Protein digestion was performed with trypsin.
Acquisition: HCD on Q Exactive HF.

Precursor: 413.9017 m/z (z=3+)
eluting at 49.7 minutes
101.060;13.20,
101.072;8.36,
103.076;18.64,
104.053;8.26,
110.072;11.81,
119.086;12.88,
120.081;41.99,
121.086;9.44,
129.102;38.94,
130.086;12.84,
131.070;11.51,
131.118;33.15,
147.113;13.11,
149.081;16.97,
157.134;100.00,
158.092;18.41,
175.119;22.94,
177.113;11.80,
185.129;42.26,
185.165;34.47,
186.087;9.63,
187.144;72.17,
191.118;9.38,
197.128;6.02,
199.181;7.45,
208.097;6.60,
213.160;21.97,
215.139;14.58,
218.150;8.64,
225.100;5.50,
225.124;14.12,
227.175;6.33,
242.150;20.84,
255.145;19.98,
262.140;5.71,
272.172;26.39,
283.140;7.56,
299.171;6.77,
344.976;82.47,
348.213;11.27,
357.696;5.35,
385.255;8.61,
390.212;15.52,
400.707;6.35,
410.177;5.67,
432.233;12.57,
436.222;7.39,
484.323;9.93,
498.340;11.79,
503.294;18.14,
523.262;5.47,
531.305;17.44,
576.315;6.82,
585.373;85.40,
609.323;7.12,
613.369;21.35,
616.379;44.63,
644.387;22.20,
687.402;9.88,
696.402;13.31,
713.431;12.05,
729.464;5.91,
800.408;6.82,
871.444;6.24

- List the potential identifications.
  ALALASHNIMAK
Reliability: 99%

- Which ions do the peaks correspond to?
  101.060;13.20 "?",
101.072;8.36 "?",
103.076;18.64 "?",
104.053;8.26 "M immonium",
110.072;11.81 "H immonium",
119.086;12.88 "?",
120.081;41.99 "?",
121.086;9.44 "?",
129.102;38.94 "y1-H2O",
130.086;12.84 "y1-NH3",
131.070;11.51 "?",
131.118;33.15 "?",
147.113;13.11 "y1",
149.081;16.97 "?",
157.134;100.00 "a2",
158.092;18.41 "?",
175.119;22.94 "?",
177.113;11.80 "?",
185.129;42.26 "b2",
185.165;34.47 "?",
186.087;9.63 "?",
187.144;72.17 "?",
191.118;9.38 "?",
197.128;6.02 "?",
199.181;7.45 "?",
208.097;6.60 "?",
213.160;21.97 "?",
215.139;14.58 "?",
218.150;8.64 "y2",
225.100;5.50 "?",
225.124;14.12 "?",
227.175;6.33 "?",
242.150;20.84 "?",
255.145;19.98 "?",
262.140;5.71 "?",
272.172;26.39 "?",
283.140;7.56 "?",
299.171;6.77 "?",
344.976;82.47 "?",
348.213;11.27 "?",
357.696;5.35 "?",
385.255;8.61 "?",
390.212;15.52 "?",
400.707;6.35 "y7^2",
410.177;5.67 "?",
432.233;12.57 "?",
436.222;7.39 "y8^2",
484.323;9.93 "?",
498.340;11.79 "?",
503.294;18.14 "?",
523.262;5.47 "?",
531.305;17.44 "?",
576.315;6.82 "y5",
585.373;85.40 "?",
609.323;7.12 "?",
613.369;21.35 "?",
616.379;44.63 "?",
644.387;22.20 "?",
687.402;9.88 "?",
696.402;13.31 "?",
713.431;12.05 "?",
729.464;5.91 "?",
800.408;6.82 "y7",
871.444;6.24 "y8"
Probable co-eluting peptide: LQSLLPR [z=2] - 175.12 = y1 | 242.15 = b2 | 272.17 = y2 | 385.26 = y3 | 498.34 = y4 | 585.37 = y5 | 713.43 = y6